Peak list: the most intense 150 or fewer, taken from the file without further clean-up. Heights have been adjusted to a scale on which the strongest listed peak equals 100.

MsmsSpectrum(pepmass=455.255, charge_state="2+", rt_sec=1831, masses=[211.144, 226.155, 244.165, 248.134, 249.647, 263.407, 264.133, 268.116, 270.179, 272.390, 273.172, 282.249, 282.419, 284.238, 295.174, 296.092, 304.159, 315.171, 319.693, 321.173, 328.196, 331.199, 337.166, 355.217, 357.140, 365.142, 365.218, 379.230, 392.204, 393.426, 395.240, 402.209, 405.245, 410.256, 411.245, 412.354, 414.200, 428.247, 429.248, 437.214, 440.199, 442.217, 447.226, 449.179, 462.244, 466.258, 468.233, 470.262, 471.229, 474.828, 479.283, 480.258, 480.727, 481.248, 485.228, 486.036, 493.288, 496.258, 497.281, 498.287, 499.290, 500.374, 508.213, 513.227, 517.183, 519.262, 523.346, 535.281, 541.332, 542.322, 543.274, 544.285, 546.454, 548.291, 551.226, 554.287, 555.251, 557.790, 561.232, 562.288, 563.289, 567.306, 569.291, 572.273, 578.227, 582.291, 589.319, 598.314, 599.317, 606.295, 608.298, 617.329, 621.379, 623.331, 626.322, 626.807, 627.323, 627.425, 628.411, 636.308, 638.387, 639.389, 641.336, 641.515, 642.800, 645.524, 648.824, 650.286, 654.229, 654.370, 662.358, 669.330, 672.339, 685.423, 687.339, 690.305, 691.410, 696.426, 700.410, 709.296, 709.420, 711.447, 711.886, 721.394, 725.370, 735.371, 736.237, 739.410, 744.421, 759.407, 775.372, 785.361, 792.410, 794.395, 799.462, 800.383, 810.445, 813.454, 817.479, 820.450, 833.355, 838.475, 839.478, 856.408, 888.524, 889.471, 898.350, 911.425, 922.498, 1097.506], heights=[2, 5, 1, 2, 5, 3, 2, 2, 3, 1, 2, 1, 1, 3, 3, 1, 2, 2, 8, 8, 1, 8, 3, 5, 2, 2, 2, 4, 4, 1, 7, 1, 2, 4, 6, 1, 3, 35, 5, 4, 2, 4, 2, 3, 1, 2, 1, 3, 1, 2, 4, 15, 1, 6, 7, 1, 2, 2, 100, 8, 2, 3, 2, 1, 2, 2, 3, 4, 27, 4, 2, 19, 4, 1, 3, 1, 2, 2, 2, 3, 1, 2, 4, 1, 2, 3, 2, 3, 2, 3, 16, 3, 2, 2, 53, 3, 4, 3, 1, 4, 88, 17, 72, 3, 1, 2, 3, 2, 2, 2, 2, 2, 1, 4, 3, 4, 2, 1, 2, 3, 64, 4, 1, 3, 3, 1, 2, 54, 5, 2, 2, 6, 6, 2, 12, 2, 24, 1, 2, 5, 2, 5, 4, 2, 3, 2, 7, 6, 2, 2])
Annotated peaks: 226.155 [y2-H2O] | 244.165 [y2] | 319.693 [y6^2] | 331.199 [y3] | 355.217 [y7^2] | 379.230 [internal APLP] | 428.247 [y4] | 429.248 [y4 iso1] | 541.332 [y5] | 638.387 [y6] | 639.389 [y6 iso1] | 691.410 [y7-H2O] | 709.420 [y7] | 820.450 [y8-H2O] | 838.475 [y8] | 839.478 [y8 iso1]
Putative peptide: AEAPLPSPK (prob. 0.99)
Modifications: none
Calculated mass: 908.4967 Da
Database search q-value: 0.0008
Source protein: Neuroblast differentiation-associated protein AHNAK (AHNAK, Q09666)
Residues: 5104-5112
Order not shown by the fragments: P8-K9

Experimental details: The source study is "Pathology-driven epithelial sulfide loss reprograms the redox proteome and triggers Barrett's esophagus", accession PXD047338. Material from Homo sapiens was analysed. Sample conditions: material: esophageal biopsy. Digestion was done with trypsin. The peptides were measured on timsTOF Pro 2.